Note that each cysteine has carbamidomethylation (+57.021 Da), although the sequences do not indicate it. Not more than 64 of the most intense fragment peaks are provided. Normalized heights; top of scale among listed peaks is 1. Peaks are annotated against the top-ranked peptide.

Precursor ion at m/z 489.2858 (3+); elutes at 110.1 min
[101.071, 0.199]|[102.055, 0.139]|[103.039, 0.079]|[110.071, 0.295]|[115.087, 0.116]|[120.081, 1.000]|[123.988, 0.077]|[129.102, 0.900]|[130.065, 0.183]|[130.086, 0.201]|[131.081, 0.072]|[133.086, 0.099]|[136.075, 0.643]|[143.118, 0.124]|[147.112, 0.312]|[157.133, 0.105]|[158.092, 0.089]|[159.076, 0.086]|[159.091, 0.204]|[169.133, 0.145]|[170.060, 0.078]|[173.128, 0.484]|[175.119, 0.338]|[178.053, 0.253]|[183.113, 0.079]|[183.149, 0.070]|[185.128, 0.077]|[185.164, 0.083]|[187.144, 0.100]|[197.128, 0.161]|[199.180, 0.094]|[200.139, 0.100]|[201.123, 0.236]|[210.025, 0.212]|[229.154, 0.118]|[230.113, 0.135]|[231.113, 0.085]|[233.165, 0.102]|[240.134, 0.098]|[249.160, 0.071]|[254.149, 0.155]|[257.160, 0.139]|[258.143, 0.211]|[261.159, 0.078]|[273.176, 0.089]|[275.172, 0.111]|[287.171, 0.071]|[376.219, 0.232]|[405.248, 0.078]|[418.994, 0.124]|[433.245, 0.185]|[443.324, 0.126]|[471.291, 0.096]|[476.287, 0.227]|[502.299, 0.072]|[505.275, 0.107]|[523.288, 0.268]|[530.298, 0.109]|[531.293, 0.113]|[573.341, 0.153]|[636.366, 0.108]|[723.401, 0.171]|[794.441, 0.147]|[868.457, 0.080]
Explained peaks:
- 147.112: y1 +K
- 275.172: y2 +Q
- 376.219: y3 +T
- 523.288: y4 +F
- 636.366: y5 +L
- 723.401: y6 +S
- 794.441: y7 +A
- 200.139: b2 +AK
- 476.287: b4 +LY
- 573.341: b5 +P
- 287.171: b5++
- 129.102: y1-H2O
- 130.086: y1-NH3
- 257.160: y2-H2O
- 258.143: y2-NH3
- 505.275: y4-H2O
- 183.113: b2-NH3
- 405.248: int KLY
- 502.299: int KLYP
- 101.071: immonium Q
- 120.081: immonium F
- 136.075: immonium Y
Likeliest peptide: AKLYPVASLFTQK (99%)
Modified residues: none
Formula: C70H112N16O18
Monoisotopic mass: 1464.8341 Da
From protein: Pyruvate dehydrogenase phosphatase regulatory subunit, mitochondrial (PDPR, Q8NCN5)
Location: 853-865
Protein's organism: Homo sapiens
Measured neutral mass: 1464.836 Da
Stretches of unproven order: A1-K2, L3-Y4

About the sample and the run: Sample origin: Homo sapiens. PBMCs cultured untreated; cytoplasmic protein fraction isolated, digested and analysed by LC-MS/MS on a Q Exactive high-resolution mass spectrometer. Sample conditions: material: peripheral blood mononuclear cells; treatment: untreated control; extract: cytoplasmic proteins; method: LC-MS/MS, Q Exactive. Digestion was done with trypsin. Fragmentation | HCD.